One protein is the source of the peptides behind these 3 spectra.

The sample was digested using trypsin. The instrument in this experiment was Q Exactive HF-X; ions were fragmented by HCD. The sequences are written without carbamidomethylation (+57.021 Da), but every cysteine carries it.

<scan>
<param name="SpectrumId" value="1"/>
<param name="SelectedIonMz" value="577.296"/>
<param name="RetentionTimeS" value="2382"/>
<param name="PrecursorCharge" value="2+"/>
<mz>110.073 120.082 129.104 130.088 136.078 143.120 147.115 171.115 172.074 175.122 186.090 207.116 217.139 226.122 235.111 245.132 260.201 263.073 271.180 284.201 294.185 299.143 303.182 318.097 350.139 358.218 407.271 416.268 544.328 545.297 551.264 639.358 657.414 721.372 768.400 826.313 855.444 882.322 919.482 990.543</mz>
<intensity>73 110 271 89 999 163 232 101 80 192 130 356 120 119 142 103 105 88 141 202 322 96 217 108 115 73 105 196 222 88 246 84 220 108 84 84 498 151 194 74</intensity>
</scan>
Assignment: YADM[Oxidation]LQIGAR, near certain, 99%
Peak annotations:
136.078  Y immonium
207.116  a_2
544.328  y_5
657.414  y_6
303.182  y_3
416.268  y_4
919.482  y_8
175.122  y_1
143.120  IG-CO internal
235.111  b_2
350.139  b_3
171.115  IG internal
545.297  precursor-CH4SO++
263.073  DM[Oxidation] internal

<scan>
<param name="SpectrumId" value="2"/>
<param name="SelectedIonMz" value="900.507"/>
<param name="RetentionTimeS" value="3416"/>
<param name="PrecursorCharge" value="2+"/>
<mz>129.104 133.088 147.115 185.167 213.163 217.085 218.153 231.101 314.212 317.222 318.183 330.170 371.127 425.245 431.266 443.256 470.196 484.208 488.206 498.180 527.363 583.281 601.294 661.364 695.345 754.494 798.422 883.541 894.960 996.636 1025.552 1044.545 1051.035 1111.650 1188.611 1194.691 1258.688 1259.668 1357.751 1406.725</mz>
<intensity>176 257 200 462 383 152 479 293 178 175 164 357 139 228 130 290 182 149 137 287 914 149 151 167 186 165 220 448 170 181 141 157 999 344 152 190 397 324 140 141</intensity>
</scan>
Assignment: VITEVM[Oxidation]DIENLPLVAK, near certain, 99%
Peak annotations:
527.363  y_5
218.153  y_2
185.167  a_2
883.541  y_8
1258.688  y_11
213.163  b_2
330.170  TEV internal
1111.650  y_10
231.101  TE internal
443.256  b_4
425.245  b_4-H2O
147.115  y_1
1194.691  y_11-CH4SO
314.212  b_3
129.104  y_1-H2O
317.222  y_3
754.494  y_7
1357.751  y_12
Another precursor seems to contribute: GDVSELPSGAGPLDFAYNIHTEIGNK/3 at m/z 901.12, with y_3 318.183, y_4 431.266, b_5 488.206, b_6 601.294, y_6 661.364, y_7 798.422, y_9 1025.552, y_10 1188.611, y_12 1406.725

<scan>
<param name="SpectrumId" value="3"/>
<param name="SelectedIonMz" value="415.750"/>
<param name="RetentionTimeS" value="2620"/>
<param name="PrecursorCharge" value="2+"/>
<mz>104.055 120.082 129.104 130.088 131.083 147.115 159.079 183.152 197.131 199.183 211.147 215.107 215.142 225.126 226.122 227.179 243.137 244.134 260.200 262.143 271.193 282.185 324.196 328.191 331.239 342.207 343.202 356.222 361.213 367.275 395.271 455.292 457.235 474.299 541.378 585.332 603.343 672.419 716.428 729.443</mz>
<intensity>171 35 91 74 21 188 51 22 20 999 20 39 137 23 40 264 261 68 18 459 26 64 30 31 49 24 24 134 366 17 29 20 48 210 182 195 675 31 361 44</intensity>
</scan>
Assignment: TGMPIALK, near certain, 99%
Peak annotations:
147.115  y_1
541.378  y_5
104.055  M immonium
129.104  y_1-H2O
130.088  y_1-NH3
159.079  b_2
331.239  y_3
729.443  y_7
672.419  y_6
271.193  y_5++
131.083  a_2
260.200  y_2

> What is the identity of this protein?
3-deoxy-7-phosphoheptulonate synthase (aroF, A0AAW8R6B0, Carnobacterium divergens).

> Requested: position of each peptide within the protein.
VITEVMDIENLPLVAK (161-176), YADMLQIGAR (177-186), TGMPIALK (200-207).

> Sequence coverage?
covered=34; length=338 residues; coverage=10%